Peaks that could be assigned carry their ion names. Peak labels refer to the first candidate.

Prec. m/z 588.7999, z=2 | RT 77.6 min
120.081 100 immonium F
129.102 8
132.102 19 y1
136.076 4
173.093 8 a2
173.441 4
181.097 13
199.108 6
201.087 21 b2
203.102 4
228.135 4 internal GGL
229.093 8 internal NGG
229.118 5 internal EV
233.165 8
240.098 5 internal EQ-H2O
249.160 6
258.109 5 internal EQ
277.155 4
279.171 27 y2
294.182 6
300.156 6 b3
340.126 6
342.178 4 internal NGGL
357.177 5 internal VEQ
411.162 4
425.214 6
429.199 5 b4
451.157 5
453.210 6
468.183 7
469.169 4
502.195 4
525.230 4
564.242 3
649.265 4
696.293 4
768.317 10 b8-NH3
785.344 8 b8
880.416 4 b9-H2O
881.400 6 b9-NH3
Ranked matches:
* AEVEQNGGLFI, 0.99
Mods: none; Formula: C52H81N13O18; Calculated monoisotopic mass: 1175.5823 Da; Mass error: +2.5 ppm; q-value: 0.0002; Precursor neutral mass: 1175.585 Da; Residues the ladder does not order: A1-E2, Q5-G8

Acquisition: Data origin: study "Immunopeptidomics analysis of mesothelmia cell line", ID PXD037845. The analysed material came from Homo sapiens. The peptides were analyzed without enzymatic digestion. Mass spectrometer: Orbitrap Fusion.